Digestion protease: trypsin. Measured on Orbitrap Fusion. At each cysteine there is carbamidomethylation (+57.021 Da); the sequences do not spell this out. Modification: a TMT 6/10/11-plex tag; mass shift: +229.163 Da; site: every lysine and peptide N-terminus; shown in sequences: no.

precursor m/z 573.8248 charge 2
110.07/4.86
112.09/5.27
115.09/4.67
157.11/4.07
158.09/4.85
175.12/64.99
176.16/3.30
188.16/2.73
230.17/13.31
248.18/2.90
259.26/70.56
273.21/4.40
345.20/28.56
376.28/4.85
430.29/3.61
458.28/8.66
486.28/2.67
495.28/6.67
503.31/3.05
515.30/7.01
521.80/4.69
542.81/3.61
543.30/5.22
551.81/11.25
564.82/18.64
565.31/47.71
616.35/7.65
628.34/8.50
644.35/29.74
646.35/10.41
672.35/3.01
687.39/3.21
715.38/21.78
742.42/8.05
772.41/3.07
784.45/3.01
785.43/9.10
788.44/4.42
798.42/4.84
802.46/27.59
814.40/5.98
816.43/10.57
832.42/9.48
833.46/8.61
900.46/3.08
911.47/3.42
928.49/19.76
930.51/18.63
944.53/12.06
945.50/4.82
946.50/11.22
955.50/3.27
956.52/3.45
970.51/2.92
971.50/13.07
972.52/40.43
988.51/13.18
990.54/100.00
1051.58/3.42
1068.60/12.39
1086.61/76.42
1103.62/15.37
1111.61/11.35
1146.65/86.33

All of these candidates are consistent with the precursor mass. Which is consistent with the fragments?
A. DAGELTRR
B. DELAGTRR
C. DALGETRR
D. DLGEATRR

Answer: D

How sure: 99%
Marked peaks:
| m/z | ion |
|---|---|
| 112.09 | R-NH3 immonium |
| 157.11 | y1-H2O |
| 158.09 | y1-NH3 |
| 175.12 | y1 |
| 230.17 | whole tag |
| 345.20 | b1 |
| 430.29 | a2 |
| 458.28 | b2 |
| 486.28 | y4-NH3 |
| 503.31 | y4 |
| 515.30 | b3 |
| 564.82 | precursor-H2O^2 |
| 565.31 | precursor-NH3^2 |
| 616.35 | a4 |
| 644.35 | b4 |
| 672.35 | y6-NH3 |
| 687.39 | a5 |
| 715.38 | b5 |
| 784.45 | y7-H2O |
| 785.43 | y7-NH3 |
| 788.44 | a6 |
| 798.42 | b6-H2O |
| 802.46 | y7 |
| 816.43 | b6 |
| 955.50 | b7-NH3 |
| 1146.65 | precursor |